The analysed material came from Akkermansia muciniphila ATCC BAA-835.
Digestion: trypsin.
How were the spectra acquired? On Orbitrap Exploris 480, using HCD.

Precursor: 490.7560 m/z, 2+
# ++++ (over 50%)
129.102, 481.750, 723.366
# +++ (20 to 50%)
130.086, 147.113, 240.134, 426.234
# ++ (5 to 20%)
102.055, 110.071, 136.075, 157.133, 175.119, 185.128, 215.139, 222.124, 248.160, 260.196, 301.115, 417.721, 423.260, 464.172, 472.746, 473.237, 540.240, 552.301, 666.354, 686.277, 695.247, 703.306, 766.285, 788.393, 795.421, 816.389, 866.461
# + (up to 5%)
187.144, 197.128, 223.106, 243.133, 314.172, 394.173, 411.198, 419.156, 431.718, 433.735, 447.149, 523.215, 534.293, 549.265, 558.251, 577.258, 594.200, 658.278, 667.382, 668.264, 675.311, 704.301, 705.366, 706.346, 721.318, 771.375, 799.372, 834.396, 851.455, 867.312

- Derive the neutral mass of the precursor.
  First m/z − 1.00728, then × 2: 979.497 Da.

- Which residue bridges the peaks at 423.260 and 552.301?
  Gap 129.041: glutamate (E), residue mass 129.043.

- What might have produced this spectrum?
  EKGNEYLK
Chance of being right: 99%
Other candidates: none

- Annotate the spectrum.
  102.055 a1, 129.102 y1-H2O, 130.086 y1-NH3, 136.075 imm(Y), 147.113 y1, 240.134 b2-H2O, 260.196 y2, 301.115 internal-GNE, 411.198 b4-H2O, 417.721 y7-NH3^2+, 423.260 y3, 426.234 y7^2+, 481.750 precursor-H2O^2+, 534.293 y4-H2O, 540.240 b5-H2O, 552.301 y4, 558.251 b5, 703.306 b6-H2O, 706.346 y6-NH3, 721.318 b6, 723.366 y6, 816.389 b7-H2O, 834.396 b7, 851.455 y7

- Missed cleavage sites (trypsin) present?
  Uncut after K2; total 1.

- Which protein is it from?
  Cycloartenol synthase-like protein (Amuc_0525, B2UNZ3), residues 48 to 55.

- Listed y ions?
  y1, y2, y3, y4, y6 and y7.